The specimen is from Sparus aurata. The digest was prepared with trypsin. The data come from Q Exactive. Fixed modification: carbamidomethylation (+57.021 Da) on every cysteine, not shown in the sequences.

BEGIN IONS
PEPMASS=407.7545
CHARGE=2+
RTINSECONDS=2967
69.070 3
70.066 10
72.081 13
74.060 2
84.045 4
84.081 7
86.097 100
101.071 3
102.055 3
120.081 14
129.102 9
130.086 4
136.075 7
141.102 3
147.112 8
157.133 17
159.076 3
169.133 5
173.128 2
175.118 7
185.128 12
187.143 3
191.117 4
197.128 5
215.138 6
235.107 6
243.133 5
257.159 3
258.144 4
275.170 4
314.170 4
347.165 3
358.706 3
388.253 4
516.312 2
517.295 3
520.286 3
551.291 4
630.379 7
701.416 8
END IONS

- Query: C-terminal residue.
  Lysine, symbol K.

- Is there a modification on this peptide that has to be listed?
  No modification to report.

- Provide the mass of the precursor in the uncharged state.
  Take the m/z, subtract 1.00728, multiply what remains by 2, and you get 813.494 Da.

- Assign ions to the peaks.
  86.097 L/I immonium, 157.133 a2, 185.128 b2, 129.102 y1-H2O, 147.112 y1, 701.416 y6, 84.081 K-NH3 immonium, 630.379 y5, 215.138 internal LE-CO, 243.133 internal LE, 388.253 y3, 130.086 y1-NH3, 258.144 y2-NH3, 314.170 internal ALE, 275.170 y2, 84.045 E-H2O immonium, 257.159 y2-H2O, 101.071 Q immonium, 517.295 y4, 102.055 E immonium

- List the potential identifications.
  IALELQK 99%